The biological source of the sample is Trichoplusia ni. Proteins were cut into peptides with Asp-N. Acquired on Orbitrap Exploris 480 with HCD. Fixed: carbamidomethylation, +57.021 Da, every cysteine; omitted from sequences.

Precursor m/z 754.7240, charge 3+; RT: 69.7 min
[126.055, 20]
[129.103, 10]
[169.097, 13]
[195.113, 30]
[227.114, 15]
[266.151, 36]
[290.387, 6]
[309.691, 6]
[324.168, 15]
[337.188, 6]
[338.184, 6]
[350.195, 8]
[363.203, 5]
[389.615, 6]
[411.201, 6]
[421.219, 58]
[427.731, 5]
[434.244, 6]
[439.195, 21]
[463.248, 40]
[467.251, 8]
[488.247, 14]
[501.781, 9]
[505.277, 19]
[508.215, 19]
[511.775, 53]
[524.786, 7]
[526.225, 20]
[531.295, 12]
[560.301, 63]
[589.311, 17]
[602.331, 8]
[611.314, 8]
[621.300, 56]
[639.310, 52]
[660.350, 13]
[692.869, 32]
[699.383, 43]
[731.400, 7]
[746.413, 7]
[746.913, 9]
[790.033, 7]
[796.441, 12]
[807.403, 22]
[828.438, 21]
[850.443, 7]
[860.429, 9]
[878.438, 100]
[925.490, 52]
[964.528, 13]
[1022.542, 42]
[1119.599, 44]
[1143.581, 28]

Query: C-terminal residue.
Alanine, i.e. A.

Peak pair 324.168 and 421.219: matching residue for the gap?
The difference is 97.051, which corresponds to proline (P), residue mass 97.053.

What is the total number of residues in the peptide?
A total of 24 residues.

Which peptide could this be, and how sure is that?
#1 DSVHSLPAAPPAPPPPAAPAPPHA [99%]

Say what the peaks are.
169.097 int PA
195.113 int PP
227.114 y2
266.151 int APP
324.168 y3
337.188 int PAAP
338.184 int HSL
363.203 int PPAP
411.201 a4
421.219 y4
434.244 int PAAPP
439.195 b4
463.248 y10(2+)
488.247 b10(2+)
505.277 int PAAPPA
508.215 b5-H2O
511.775 y11(2+)
526.225 b5
531.295 int PPPPAA
560.301 y12(2+)
589.311 y6
611.314 a6
621.300 b6-H2O
639.310 b6
660.350 y7
692.869 y15(2+)
807.403 b8
828.438 y9
850.443 a9
860.429 b9-H2O
878.438 b9
925.490 y10
1022.542 y11
1119.599 y12
1143.581 b12

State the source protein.
Uncharacterized protein LOC113496765 (LOC113496765, A0A7E5VU75), residues 948 to 971.